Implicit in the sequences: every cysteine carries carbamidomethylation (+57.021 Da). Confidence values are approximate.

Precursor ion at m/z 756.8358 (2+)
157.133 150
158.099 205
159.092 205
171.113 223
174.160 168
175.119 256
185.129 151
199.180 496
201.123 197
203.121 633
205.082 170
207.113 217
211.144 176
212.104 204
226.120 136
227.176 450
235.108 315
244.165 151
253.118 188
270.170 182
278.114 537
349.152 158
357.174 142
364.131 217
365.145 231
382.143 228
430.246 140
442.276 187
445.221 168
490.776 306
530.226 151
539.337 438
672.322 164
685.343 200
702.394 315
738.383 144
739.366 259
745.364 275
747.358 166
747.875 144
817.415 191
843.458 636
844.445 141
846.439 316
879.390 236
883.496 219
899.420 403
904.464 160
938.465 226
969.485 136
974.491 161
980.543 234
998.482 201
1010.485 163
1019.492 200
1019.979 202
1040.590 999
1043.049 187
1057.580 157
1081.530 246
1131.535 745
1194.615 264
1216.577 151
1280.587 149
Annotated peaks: none made
First choice: not identified

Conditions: The specimen is from Cricetulus griseus. Recorded for this sample: strain: CHO-K1 (monoclonal antibody producing); material: cells; medium: SFM-II; treatment: 37 °C (no shift). enzyme=trypsin. The instrument was Orbitrap Eclipse, and the fragmentation method was HCD.